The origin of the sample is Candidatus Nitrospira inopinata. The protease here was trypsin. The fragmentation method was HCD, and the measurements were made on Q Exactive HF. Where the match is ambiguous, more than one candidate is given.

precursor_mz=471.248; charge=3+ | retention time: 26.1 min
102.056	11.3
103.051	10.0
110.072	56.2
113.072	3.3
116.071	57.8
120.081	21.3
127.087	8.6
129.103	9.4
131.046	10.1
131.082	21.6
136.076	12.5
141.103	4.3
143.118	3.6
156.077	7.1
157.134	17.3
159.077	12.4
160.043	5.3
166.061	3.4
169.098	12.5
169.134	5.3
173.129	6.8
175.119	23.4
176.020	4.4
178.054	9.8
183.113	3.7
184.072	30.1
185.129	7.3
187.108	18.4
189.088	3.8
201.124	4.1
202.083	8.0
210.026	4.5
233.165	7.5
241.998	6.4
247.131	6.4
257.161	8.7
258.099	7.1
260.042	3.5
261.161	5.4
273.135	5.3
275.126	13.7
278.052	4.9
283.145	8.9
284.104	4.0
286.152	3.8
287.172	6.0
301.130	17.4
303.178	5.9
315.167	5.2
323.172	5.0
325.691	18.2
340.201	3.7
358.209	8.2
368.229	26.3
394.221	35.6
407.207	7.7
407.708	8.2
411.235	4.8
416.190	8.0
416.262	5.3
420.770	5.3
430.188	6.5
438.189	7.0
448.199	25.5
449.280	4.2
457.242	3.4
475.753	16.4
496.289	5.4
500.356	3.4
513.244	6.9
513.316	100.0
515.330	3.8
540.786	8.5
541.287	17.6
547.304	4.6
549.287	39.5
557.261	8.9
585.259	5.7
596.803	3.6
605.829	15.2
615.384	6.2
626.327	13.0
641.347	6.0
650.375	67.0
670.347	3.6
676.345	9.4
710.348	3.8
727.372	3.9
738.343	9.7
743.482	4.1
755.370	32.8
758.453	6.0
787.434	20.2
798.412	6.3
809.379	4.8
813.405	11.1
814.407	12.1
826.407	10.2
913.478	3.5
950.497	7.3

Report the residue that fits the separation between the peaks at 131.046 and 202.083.
Observed difference: 71.037. Matching residue: alanine (A). Residue mass: 71.037.

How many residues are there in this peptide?
Number of residues: 11.

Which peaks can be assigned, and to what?
175.12 (y1 +R), 303.18 (y2 +Q), 416.26 (y3 +L), 513.32 (y4 +P), 257.16 (y4 2+), 650.38 (y5 +H), 325.69 (y5 2+), 787.43 (y6 +H), 394.22 (y6 2+), 950.50 (y7 +Y), 475.75 (y7 2+), 549.29 (y8 2+ +F), 605.83 (y9 2+ +I), 641.35 (y10 2+ +A), 131.05 (b1 +[Carbamyl]-S), 202.08 (b2 +A), 315.17 (b3 +I), 286.15 (y2-NH3), 496.29 (y4-NH3), 184.07 (b2-H2O), 103.05 (a1), 287.17 (a3), 157.13 (internal AI-CO), 185.13 (internal AI), 233.17 (internal IF-CO), 247.13 (internal HH-CO), 261.16 (internal IF), 273.14 (internal YH-CO), 275.13 (internal HH), 301.13 (internal YH), 438.19 (internal YHH), 448.20 (internal FYH), 585.26 (internal FYHH), 110.07 (immonium H), 120.08 (immonium F), 136.08 (immonium Y)

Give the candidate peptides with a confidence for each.
[Carbamyl]-SAIFYHHPLQR
Estimated confidence: probable, 90%

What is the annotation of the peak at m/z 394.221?
What appears at m/z 394.221 is y6 2+, namely the last 6 residues (HHPLQR), charge 2+.

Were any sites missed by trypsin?
No, none.

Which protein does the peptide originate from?
Peptide methionine sulfoxide reductase MsrA (msrA, A0A0S4KV81), residues 106 to 116.